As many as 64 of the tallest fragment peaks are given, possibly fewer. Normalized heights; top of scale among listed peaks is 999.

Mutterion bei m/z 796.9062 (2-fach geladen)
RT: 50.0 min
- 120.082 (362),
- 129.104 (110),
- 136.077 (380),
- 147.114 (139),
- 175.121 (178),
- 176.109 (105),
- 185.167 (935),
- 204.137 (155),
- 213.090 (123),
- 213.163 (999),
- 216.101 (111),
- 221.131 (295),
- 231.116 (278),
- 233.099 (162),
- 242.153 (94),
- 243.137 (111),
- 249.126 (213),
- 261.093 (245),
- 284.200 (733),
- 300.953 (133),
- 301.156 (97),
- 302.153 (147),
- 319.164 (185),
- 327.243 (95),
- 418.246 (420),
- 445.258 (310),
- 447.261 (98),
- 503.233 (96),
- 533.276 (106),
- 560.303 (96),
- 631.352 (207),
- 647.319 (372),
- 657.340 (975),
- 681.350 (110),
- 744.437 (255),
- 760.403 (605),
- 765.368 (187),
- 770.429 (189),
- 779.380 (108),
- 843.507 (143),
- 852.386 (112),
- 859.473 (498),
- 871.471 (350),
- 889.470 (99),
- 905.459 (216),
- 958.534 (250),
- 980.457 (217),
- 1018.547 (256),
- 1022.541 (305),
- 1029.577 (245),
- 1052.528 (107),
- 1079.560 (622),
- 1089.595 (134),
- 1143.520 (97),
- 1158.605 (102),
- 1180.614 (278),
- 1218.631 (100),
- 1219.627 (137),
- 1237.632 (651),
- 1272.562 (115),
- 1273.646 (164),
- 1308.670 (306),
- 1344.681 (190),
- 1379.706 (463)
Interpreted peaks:
147.114 → y(1) +K
560.303 → y(5)
631.352 → y(6) +A
744.437 → y(7) +L
843.507 → y(8) +V
958.534 → y(9) +D
1029.577 → y(10) +A
1158.605 → y(11) +E
1273.646 → y(12) +D
1344.681 → y(13) +A
249.126 → b(2) +FT
129.104 → y(1)-H2O
231.116 → b(2)-H2O
302.153 → b(3)-H2O
221.131 → a(2)
120.082 → imm. F
Sequence: FTADEADVLANEGLK
Confidence: high
Modifications: none | Elemental formula: C69H109N17O26 | Monoisotopic mass: 1591.7730 Da | Precursor error: +15.6 ppm | Explained intensity: 19% | Cleavages seen: 10 of 14 | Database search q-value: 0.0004 | Measured neutral mass: 1591.798 Da

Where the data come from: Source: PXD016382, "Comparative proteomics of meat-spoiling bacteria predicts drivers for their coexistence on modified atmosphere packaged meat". The protease used was trypsin. Which instrument and fragmentation? Q Exactive HF-X and HCD.